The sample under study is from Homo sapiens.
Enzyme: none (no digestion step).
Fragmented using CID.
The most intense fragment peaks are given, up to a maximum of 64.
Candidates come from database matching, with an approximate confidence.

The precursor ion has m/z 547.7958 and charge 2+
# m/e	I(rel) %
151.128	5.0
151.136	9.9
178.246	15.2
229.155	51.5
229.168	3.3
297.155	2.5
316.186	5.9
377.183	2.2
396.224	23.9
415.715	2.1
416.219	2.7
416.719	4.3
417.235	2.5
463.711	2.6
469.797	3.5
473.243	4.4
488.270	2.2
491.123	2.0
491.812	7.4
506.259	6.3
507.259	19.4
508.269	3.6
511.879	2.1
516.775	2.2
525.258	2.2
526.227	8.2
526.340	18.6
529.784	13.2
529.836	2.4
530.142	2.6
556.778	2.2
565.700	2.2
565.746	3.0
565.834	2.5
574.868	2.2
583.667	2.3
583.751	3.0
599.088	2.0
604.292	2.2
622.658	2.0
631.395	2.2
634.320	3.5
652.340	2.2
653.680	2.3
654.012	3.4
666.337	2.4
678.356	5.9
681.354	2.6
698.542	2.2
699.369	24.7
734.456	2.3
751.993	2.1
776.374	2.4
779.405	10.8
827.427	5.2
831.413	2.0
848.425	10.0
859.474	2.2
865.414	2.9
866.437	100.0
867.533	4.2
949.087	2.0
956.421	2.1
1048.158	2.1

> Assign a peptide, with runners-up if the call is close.
VPAQPGQTSPL - 0.99

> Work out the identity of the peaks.
866.437 b9, 229.155 y2, 699.369 y7, 396.224 b4, 779.405 b8, 848.425 b9-18, 316.186 y3, 678.356 b7, 827.427 y8, 681.354 y7-18, 297.155 internal PAQ, 417.235 y4

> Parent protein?
Clathrin heavy chain 1 (CLTC, Q00610), residues 404 to 414.

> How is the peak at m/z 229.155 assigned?
mz=229.155; ion=y2; description=the last 2 residues (PL), charge 1+